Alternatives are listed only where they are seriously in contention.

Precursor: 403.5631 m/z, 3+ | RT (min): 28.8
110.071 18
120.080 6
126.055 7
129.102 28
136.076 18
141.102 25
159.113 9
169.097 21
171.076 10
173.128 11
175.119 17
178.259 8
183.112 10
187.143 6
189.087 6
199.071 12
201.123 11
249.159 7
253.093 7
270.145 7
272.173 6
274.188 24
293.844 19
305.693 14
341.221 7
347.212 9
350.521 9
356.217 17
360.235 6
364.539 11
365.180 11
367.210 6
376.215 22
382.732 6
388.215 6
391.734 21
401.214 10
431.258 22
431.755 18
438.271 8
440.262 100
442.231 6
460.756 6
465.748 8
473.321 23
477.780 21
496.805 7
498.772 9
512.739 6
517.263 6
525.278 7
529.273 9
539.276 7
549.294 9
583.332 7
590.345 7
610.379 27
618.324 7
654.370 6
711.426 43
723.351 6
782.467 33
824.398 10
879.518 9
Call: ESLPATHIRGK, confident
Mods: none
Theoretical neutral mass: 1207.6673 Da
Mass error: +0.1 ppm
What each peak is: 110.071 immonium H, 129.102 y1-H2O, 141.102 internal PA-CO, 169.097 internal PA, 173.128 internal SL-CO, 183.112 internal SL-H2O, 189.087 a2, 199.071 b2-H2O, 201.123 internal SL, 270.145 internal PAT, 293.844 y8^3+, 305.693 y5^2+, 347.212 y6-H2O^2+, 356.217 y6^2+, 360.235 y3, 382.732 y7-H2O^2+, 391.734 y7^2+, 431.258 y8-H2O^2+, 440.262 y8^2+, 473.321 y4, 496.805 y9^2+, 610.379 y5, 711.426 y6, 782.467 y7, 879.518 y8

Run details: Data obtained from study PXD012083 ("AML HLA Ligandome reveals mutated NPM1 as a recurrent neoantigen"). Sample origin: Homo sapiens. Conditions of this sample: clinical group: acute myeloid leukemia; extract: HLA-bound peptides (immunoprecipitation). These are peptides measured without any protease digest. Ions fragmented via HCD.